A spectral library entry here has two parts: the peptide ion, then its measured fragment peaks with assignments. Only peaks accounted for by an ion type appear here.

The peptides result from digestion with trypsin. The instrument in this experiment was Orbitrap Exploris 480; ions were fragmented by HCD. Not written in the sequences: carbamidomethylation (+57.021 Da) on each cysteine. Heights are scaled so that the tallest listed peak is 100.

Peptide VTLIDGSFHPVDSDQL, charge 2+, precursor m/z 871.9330
110.070	29	H immonium
120.080	34	F immonium
132.101	12	y(1)
173.127	39	a(2)
183.112	38	b(2)-H2O
201.122	60	b(2)
242.148	23	y(2)-H2O
243.133	17	y(2)-NH3
296.195	100	b(3)-H2O
312.151	14	int PVD
314.209	13	b(3)
342.201	13	int LID
514.209	13	int PVDSD
773.359	30	y(7)
893.405	8	y(8)-NH3
910.415	11	y(8)
970.488	11	b(9)
1201.534	23	y(11)
1298.564	13	y(12)-H2O
1299.544	17	y(12)-NH3
1316.566	43	y(12)
1429.657	23	y(13)
1483.682	12	b(14)
1484.689	13	b(14) isotope
1542.726	13	y(14)
Estimated probability: 99%